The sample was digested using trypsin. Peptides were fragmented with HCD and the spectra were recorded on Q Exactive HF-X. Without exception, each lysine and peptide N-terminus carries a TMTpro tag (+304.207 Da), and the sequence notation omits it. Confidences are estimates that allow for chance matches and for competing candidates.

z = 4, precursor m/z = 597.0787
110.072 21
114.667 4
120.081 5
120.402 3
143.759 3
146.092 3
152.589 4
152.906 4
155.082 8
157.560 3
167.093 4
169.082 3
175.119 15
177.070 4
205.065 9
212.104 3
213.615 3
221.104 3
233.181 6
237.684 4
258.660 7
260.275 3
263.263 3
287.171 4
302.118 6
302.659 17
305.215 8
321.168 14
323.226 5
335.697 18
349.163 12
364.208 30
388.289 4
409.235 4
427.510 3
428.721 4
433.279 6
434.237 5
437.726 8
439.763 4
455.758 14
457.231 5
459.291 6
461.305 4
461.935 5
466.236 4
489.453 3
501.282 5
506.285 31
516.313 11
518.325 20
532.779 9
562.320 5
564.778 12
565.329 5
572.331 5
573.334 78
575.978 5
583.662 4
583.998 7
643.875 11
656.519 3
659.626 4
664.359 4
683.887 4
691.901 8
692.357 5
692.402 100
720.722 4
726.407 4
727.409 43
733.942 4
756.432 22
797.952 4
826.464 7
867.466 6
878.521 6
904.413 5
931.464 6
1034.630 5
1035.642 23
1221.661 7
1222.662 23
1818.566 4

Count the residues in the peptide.
Residues: 19.

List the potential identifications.
PGGGPGM[Oxidation]GAPGGHPKPPHR, almost certain, 98%

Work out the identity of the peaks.
* 692.40 = y10++
* 573.33 = b4
* 727.41 = b6
* 506.29 = y4
* 1035.64 = y6
* 756.43 = y12++
* 110.07 = immonium H
* 518.33 = y6++
* 175.12 = y1
* 349.16 = internal PGGH
* 643.88 = y9++
* 516.31 = b3
* 205.07 = internal GM[Oxidation]
* 155.08 = internal GP
* 305.22 = intact tag
* 878.52 = internal PGGHPK
* 459.29 = b2
* 302.12 = internal PGM[Oxidation]
* 931.46 = b8
* 867.47 = b8-CH4SO
* 461.94 = y10+++
* 683.89 = y10-NH3++
* 409.24 = y3
* 177.07 = internal GM[Oxidation]-CO
* 212.10 = internal GGP

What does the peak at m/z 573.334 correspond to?
Peak m/z 573.334 -> b4: the first 4 residues (PGGG), charge 1+.

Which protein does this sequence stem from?
Splicing factor, proline- and glutamine-rich (Sfpq, Q8VIJ6), residues 210 to 228.